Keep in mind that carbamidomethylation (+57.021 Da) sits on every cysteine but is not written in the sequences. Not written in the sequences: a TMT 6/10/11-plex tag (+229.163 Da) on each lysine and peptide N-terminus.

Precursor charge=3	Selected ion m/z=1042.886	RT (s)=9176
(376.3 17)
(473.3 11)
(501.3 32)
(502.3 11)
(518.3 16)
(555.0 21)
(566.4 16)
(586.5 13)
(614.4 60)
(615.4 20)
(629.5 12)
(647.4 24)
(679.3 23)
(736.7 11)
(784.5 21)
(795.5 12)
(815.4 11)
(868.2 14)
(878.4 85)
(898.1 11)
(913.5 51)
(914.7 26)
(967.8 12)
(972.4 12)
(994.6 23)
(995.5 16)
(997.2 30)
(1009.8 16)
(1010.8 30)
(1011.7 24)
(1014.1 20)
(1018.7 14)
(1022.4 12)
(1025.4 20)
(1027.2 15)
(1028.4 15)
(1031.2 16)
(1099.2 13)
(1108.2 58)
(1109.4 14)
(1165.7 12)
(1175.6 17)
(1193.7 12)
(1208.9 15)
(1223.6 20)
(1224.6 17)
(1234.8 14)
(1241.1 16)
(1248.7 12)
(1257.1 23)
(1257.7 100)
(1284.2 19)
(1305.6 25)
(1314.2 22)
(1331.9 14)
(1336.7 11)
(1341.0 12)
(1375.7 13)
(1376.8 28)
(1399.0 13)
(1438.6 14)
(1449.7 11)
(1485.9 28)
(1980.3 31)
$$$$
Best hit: TGLIPSN[+0.9840]YVAEQAESIDNPLHEAAK
Probability correct: 95%
Other candidates: none close
Calculated mass: 3125.6287 Da; Intensity explained: 40%; Backbone bonds with an ion: 16 of 24; From protein: Osteoclast-stimulating factor 1 (OSTF1, Q92882); Position in protein: 58-82; Residues the ladder does not order: G2-L3, S6-N7, Y8-V9, A10-E11, Q12-S15, P19-L20
Labelled peaks:
y1: 376.3
y3: 518.3
y4: 647.4
y5: 784.5
y7: 994.6
y8²⁺: 555.0
y9: 1223.6
y10: 1336.7
y20²⁺: 1208.9
y21²⁺: 1257.1
y22²⁺: 1314.2
y24²⁺: 1399.0
b3: 501.3
b4: 614.4
b7: 913.5
b9: 1175.6
b11: 1375.7
b21²⁺: 1241.1
b23²⁺: 1341.0
y4-H2O: 629.5
b23-H2O²⁺: 1331.9
a3: 473.3
b3+i: 502.3
b4+i: 615.4
b7+i: 914.7
y7+i: 995.5
y9+i: 1224.6

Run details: The sample analysed here came from Homo sapiens. Experimental condition: run type: fraction series; strain: Jurkat; material: cells; health: T-cell acute lymphoblastic leukemia cell line; time: 4 hours; tmt channels: vehicle (DMSO) x3, ALV1 1 µM, ALV2 1 µM; fraction: 9. The sample was digested using trypsin. Spectra were recorded on Orbitrap Fusion Lumos using CID fragmentation. Fragments were measured at unit resolution, so match them within 0.5 m/z.